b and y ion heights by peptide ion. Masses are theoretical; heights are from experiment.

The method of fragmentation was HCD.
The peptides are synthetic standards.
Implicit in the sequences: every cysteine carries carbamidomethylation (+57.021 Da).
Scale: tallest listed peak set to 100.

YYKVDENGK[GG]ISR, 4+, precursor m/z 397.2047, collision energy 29
175.119[18] = y1|188.121[1] = y3^2+|262.151[62] = y2
309.190[9] = y4^2+|327.134[4] = b2|335.166[2] = b5^2+
337.701[5] = y5^2+|375.235[100] = y3|485.219[3] = b8^2+
516.757[1] = y8^2+|554.297[4] = b4|566.291[3] = y9^2+
617.373[9] = y4|630.339[3] = y10^2+|669.324[4] = b5
674.394[8] = y5|788.437[2] = y6|798.367[2] = b6
917.480[1] = y7|969.431[2] = b8|1032.507[2] = y8

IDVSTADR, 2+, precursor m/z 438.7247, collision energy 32
175.119[94] = y1|229.118[42] = b2|290.146[4] = y2
361.183[8] = y3|462.231[31] = y4|549.263[88] = y5
648.331[100] = y6|763.358[86] = y7

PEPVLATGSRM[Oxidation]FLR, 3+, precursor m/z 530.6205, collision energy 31
175.119[4] = y1|227.103[25] = b2|492.258[3] = y8^2+
527.777[9] = y9^2+|584.319[26] = y10^2+|633.853[13] = y11^2+
682.379[100] = y12^2+|738.408[2] = y5|746.901[9] = y13^2+

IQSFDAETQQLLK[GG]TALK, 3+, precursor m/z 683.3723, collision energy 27
147.113[15] = y1|242.150[65] = b2|260.197[9] = y2
329.182[10] = b3|331.234[10] = y3|394.255[4] = y6^2+
432.282[27] = y4|450.797[5] = y7^2+|476.250[1] = b4
514.827[2] = y8^2+|578.856[3] = y9^2+|591.277[4] = b5
629.380[10] = y10^2+|662.314[4] = b6|674.420[33] = y5
693.901[5] = y11^2+|729.420[12] = y12^2+|786.933[16] = y13^2+
787.504[42] = y6|791.357[10] = b7|860.467[14] = y14^2+
892.405[3] = b8|894.960[15] = b15^2+|900.588[29] = y7
903.983[100] = y15^2+|951.502[2] = b16^2+|968.013[14] = y16^2+
1020.463[6] = b9|1028.646[25] = y8|1148.522[4] = b10
1156.705[9] = y9|1257.753[14] = y10|1261.606[2] = b11
1386.795[4] = y11|1457.832[1] = y12

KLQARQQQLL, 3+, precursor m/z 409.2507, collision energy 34
132.102[88] = y1|185.626[2] = b3^2+|242.186[14] = b2
245.186[17] = y2|299.195[9] = b5^2+|363.224[27] = b6^2+
370.245[7] = b3|427.254[98] = b7^2+|441.282[2] = b4
491.283[100] = b8^2+|547.825[11] = b9^2+|597.383[5] = b5
981.559[7] = b8

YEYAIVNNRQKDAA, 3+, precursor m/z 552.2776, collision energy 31
161.092[1] = y2|276.119[1] = y3|293.113[62] = b2
404.214[5] = y4|456.177[5] = b3|458.733[7] = y8^2+
508.268[29] = y9^2+|527.214[2] = b4|532.273[2] = y5
564.810[33] = y10^2+|600.328[45] = y11^2+|681.860[100] = y12^2+
688.374[2] = y6|739.366[2] = b6|746.381[23] = y13^2+
747.870[1] = b12^2+|802.417[4] = y7|916.460[18] = y8
1015.528[15] = y9|1128.612[4] = y10|1199.649[1] = y11

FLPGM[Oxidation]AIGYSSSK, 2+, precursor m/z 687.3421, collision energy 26
261.160[4] = b2|408.209[1] = y4|557.266[100] = y11^2+
613.808[2] = y12^2+|628.294[6] = y6|741.378[2] = y7
812.415[3] = y8|959.450[1] = y9|1016.472[3] = y10
1113.525[15] = y11

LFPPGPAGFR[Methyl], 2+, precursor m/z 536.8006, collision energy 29
261.160[3] = b2|358.198[9] = y7^2+|406.724[100] = y8^2+
618.336[3] = y6|715.389[10] = y7|812.441[8] = y8

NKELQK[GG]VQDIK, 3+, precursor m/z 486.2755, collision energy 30
147.113[45] = y1|243.145[16] = b2|260.197[100] = y2
301.679[3] = y5^2+|307.169[2] = b5^2+|372.188[25] = b3
375.224[19] = y3|422.748[11] = y6^2+|428.238[13] = b6^2+
477.772[10] = b7^2+|485.272[38] = b4|486.777[12] = y7^2+
503.282[53] = y4|543.319[5] = y8^2+|599.315[10] = b9^2+
602.351[54] = y5|607.841[3] = y9^2+|613.330[23] = b5
671.888[34] = y10^2+|844.489[24] = y6|855.468[9] = b6
954.537[6] = b7|972.547[3] = y7|1085.631[4] = y8